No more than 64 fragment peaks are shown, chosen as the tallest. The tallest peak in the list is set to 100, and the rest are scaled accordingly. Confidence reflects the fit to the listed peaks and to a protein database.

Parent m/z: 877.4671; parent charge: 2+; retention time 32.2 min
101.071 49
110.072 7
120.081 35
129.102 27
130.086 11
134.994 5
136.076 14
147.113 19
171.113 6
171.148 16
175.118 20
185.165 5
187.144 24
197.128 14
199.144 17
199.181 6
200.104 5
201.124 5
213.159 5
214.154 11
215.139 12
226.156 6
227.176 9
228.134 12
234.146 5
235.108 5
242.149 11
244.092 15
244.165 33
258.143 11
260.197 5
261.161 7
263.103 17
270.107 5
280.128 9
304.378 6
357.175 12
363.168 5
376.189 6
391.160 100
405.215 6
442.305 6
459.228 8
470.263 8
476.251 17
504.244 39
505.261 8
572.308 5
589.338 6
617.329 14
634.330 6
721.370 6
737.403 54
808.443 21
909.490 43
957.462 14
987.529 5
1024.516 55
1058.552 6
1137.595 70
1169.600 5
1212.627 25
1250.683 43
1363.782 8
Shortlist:
* FDQIIIDTAPTGHAVR (prob. 99%)
Chemical formula: C78H124N22O24
Theoretical neutral mass: 1752.9159 Da
Precursor mass error: +2.1 ppm
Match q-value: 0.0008
Marked peaks:
101.071 49 immonium Q
110.072 7 immonium H
120.081 35 immonium F
129.102 27 ?
130.086 11 ?
134.994 5 ?
136.076 14 ?
147.113 19 ?
171.113 6 int(AV)
171.148 16 ?
175.118 20 y1
185.165 5 ?
187.144 24 ?
197.128 14 ?
199.144 17 ?
199.181 6 int(II-CO)
200.104 5 ?
201.124 5 ?
213.159 5 ?
214.154 11 int(QI-CO)
215.139 12 ?
226.156 6 ?
227.176 9 int(II)
228.134 12 ?
234.146 5 ?
235.108 5 a2
242.149 11 int(QI)
244.092 15 int(DQ)
244.165 33 ?
258.143 11 ?
260.197 5 ?
261.161 7 ?
263.103 17 b2
270.107 5 ?
280.128 9 ?
304.378 6 ?
357.175 12 int(DQI)
363.168 5 a3
376.189 6 ?
391.160 100 b3
405.215 6 ?
442.305 6 ?
459.228 8 ?
470.263 8 int(DQII)
476.251 17 a4
504.244 39 b4
505.261 8 ?
572.308 5 ?
589.338 6 ?
617.329 14 b5
634.330 6 ?
721.370 6 ?
737.403 54 y7
808.443 21 y8
909.490 43 y9
957.462 14 ?
987.529 5 ?
1024.516 55 y10
1058.552 6 ?
1137.595 70 y11
1169.600 5 ?
1212.627 25 ?
1250.683 43 y12
1363.782 8 ?

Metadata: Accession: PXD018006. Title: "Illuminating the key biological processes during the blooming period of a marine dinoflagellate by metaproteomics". The biological source of the sample is Prorocentrum donghaiense. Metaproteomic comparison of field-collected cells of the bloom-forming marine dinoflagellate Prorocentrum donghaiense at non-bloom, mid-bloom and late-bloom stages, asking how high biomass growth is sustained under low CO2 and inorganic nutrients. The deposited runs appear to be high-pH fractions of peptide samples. The sample: material: cells (field phytoplankton); setting: coastal sea, dinoflagellate bloom area; extract: tryptic peptides, high-pH reversed-phase fraction. Protease for the digest: trypsin. For these measurements the instrument was Q Exactive HF and fragmentation was done by HCD.